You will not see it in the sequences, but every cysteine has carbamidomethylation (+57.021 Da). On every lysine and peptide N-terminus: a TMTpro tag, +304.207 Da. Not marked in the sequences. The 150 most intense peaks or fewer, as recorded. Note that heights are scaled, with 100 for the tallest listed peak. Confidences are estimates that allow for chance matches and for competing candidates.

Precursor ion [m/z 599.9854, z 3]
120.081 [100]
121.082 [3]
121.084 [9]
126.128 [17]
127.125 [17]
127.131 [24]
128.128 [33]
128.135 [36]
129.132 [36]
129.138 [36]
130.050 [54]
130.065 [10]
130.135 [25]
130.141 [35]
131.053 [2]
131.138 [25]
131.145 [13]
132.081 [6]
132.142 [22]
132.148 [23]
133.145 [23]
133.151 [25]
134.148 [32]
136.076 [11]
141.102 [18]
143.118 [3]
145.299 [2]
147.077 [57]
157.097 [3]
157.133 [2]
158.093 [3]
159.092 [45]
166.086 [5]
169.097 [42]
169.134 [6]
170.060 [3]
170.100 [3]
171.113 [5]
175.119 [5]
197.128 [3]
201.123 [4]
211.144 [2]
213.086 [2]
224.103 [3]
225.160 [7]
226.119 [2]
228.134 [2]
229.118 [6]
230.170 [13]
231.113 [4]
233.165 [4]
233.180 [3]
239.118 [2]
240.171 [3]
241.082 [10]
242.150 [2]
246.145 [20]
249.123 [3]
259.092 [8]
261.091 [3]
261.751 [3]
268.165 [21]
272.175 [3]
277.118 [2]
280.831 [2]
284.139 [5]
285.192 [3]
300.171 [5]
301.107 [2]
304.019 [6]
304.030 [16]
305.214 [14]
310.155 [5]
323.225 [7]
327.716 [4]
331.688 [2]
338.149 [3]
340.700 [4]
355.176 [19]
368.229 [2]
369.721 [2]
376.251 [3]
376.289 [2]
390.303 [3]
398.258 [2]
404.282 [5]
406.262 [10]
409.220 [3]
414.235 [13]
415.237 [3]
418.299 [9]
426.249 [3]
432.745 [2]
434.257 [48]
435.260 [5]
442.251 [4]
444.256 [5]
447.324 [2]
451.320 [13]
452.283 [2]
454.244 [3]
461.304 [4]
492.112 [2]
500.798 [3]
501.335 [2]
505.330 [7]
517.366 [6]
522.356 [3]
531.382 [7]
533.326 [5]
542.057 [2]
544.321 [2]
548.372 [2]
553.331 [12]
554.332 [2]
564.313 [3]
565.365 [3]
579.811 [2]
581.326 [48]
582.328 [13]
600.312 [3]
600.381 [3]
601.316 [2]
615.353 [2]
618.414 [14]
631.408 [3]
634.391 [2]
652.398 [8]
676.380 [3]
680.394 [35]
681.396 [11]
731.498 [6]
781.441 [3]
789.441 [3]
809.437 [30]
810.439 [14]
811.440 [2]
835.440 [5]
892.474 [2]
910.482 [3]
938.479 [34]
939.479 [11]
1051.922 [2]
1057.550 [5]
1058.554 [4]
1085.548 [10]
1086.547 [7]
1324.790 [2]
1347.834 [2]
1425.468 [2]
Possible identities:
1. EFVEEFIWPAVQ (very strong)
Modified residues: only the fixed ones | Elemental formula: C81[13C]7H125N15[15N]2O23 | Mass error: +1.9 ppm | Intensity explained: 74% | Organism: Rattus norvegicus | Neutral mass: 1796.934 Da | Specificity: one end was not made by the enzyme
Fragment ions:
120.08,immonium F
121.08,immonium F iso1
126.13,tag reporter
127.13,tag reporter
127.13,tag reporter
128.13,tag reporter
128.14,tag reporter
129.13,tag reporter
129.14,tag reporter
130.14,tag reporter
130.14,tag reporter
131.14,tag reporter
131.15,tag reporter
132.14,tag reporter
132.15,tag reporter
133.15,tag reporter
133.15,tag reporter
134.15,tag reporter
141.10,internal-PA-CO
143.12,internal-AV-CO
147.08,y1
159.09,immonium W
169.10,internal-PA
170.10,internal-PA iso1
171.11,internal-AV
228.13,y2-H2O
229.12,y2-NH3
241.08,internal-EE-H2O
246.15,y2
249.12,internal-EF-CO
259.09,internal-EE
268.17,internal-PAV
272.18,internal-IW-CO
277.12,internal-EF
284.14,internal-WP
300.17,internal-IW
305.21,tag ion
355.18,internal-WPA
406.26,a1
414.24,y4
415.24,y4 iso1
434.26,b1
435.26,b1 iso1
454.24,internal-WPAV
553.33,a2
554.33,a2 iso1
581.33,b2
582.33,b2 iso1
652.40,a3
680.39,b3
681.40,b3 iso1
781.44,a4
809.44,b4
810.44,b4 iso1
811.44,b4 iso2
910.48,a5
938.48,b5
939.48,b5 iso1
1057.55,a6
1058.55,a6 iso1
1085.55,b6
1086.55,b6 iso1

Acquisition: Source organism: Rattus norvegicus. The sample: strain: Wistar (RjHan:WI), male; material: liver; fraction: 1. The proteins had been digested by trypsin. Fragmentation was carried out by HCD, with Q Exactive HF as the instrument.